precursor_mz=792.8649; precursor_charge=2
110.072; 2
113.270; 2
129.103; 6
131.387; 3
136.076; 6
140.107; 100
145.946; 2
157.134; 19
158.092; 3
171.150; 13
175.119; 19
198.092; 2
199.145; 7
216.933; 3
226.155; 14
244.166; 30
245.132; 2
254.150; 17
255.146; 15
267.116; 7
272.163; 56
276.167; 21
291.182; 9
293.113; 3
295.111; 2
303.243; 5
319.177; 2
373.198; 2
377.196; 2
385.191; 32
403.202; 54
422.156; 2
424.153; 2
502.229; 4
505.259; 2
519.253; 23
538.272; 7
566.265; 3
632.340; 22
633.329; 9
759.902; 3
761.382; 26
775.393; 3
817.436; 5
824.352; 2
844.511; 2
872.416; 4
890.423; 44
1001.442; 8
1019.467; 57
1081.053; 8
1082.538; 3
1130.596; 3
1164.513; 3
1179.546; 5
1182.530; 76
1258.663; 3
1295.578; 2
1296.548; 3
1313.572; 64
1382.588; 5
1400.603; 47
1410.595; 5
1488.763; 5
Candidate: K(prop)SMYEEEINETR
Probability: 0.90
Alternatives: none
Calculated mass: 1583.7137 Da; Precursor mass error: +1.0 ppm; Bond coverage: 10 of 11; From protein: Lamin-B1 (LMNB1, P20700); Location: 209-220; Precursor neutral mass: 1583.715 Da; Residues the ladder does not order: N9-E10
Identified fragments:
110.072; 2 ?
113.270; 2 ?
129.103; 6 ?
131.387; 3 ?
136.076; 6 immonium Y
140.107; 100 ?
145.946; 2 ?
157.134; 19 a1
158.092; 3 y1-NH3
171.150; 13 ?
175.119; 19 y1
198.092; 2 ?
199.145; 7 ?
216.933; 3 ?
226.155; 14 ?
244.166; 30 a2
245.132; 2 ?
254.150; 17 b2-H2O
255.146; 15 ?
267.116; 7 MY-CO internal
272.163; 56 b2
276.167; 21 y2
291.182; 9 ?
293.113; 3 YE internal
295.111; 2 MY internal
303.243; 5 ?
319.177; 2 ?
373.198; 2 ?
377.196; 2 ?
385.191; 32 b3-H2O
403.202; 54 b3
422.156; 2 YEE internal
424.153; 2 MYE internal
502.229; 4 y4-NH3
505.259; 2 ?
519.253; 23 y4
538.272; 7 a4
566.265; 3 b4
632.340; 22 y5
633.329; 9 ?
759.902; 3 ?
761.382; 26 y6
775.393; 3 ?
817.436; 5 ?
824.352; 2 b6
844.511; 2 ?
872.416; 4 y7-H2O
890.423; 44 y7
1001.442; 8 ?
1019.467; 57 y8
1081.053; 8 ?
1082.538; 3 ?
1130.596; 3 ?
1164.513; 3 y9-H2O
1179.546; 5 ?
1182.530; 76 y9
1258.663; 3 ?
1295.578; 2 ?
1296.548; 3 y10-NH3
1313.572; 64 y10
1382.588; 5 y11-H2O
1400.603; 47 y11
1410.595; 5 ?
1488.763; 5 ?

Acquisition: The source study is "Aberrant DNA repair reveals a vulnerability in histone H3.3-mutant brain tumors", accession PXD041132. The origin of the sample is Homo sapiens. Recorded for this sample: strain: U2OS; material: cells (histone gel bands from total extract). Protease for the digest: trypsin. The instrument in this experiment was Q Exactive HF; ions were fragmented by HCD.